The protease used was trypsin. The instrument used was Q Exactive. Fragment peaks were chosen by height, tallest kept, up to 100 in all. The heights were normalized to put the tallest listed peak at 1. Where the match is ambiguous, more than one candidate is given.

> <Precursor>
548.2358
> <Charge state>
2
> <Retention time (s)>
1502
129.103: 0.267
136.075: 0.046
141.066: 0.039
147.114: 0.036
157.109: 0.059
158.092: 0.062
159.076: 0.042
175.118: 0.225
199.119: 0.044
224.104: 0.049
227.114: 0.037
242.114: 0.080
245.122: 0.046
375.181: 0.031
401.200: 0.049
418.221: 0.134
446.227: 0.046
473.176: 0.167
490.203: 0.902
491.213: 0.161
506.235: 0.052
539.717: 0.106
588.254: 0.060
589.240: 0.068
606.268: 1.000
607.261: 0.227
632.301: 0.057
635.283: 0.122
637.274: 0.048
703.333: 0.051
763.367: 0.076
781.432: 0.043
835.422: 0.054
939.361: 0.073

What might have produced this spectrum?
RSMDPSC(cam)SR
Chance of being right: 99%

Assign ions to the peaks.
y1-H2O (157.109) | y1-NH3 (158.092) | y1 (175.118) | b2-NH3 (227.114) | y2-NH3 (245.122) | b3 (375.181) | b4-NH3 (473.176) | b4 (490.203) | y4-H2O (491.213) | p-NH3++ (539.717) | y5-H2O (588.254) | y5-NH3 (589.240) | y5 (606.268) | y8 (939.361)